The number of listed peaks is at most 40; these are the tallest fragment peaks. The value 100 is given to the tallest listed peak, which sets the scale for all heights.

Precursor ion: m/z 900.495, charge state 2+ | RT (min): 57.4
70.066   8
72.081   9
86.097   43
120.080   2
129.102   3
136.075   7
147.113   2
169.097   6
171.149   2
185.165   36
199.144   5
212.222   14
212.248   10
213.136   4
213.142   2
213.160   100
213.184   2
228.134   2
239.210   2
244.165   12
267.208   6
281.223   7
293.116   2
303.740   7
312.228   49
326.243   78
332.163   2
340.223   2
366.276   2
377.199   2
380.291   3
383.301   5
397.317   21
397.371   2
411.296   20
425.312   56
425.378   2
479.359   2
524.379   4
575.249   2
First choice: LVIVVPAYNEEESLPK (good, 90%)
From protein: Glycosyltransferase involved in cell wall bisynthesis (WcaA) (R53137_KAKDMLNK_00483, A0ABN9YRE6) | Organism: Fructobacillus tropaeoli | Measured neutral mass: 1798.975 Da
Fragment ions: {"b2": 213.160, "b3": 326.243, "b4": 425.312, "int VIV": 312.228, "imm. L/I": 86.097, "a2": 185.165, "a4": 397.317, "int VIVV": 411.296, "y2": 244.165, "imm. V": 72.081, "imm. P": 70.066, "imm. Y": 136.075, "int PA": 169.097, "int VV": 199.144, "b5": 524.379, "y1-H2O": 129.102, "int PAY": 332.163, "y3-NH3": 340.223, "int VV-CO": 171.149, "int PAYNE": 575.249, "y1": 147.113}

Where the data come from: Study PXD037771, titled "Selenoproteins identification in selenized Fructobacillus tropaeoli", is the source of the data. Species sampled: Fructobacillus tropaeoli. Sample conditions: strain: CRL 2034; material: cell-free extract; medium: MRSf; time: 24 h growth; extract: size-exclusion chromatography selenium peak fraction, trypsin digest. Proteins were digested with trypsin. The instrument was Q Exactive HF, and the fragmentation method was HCD.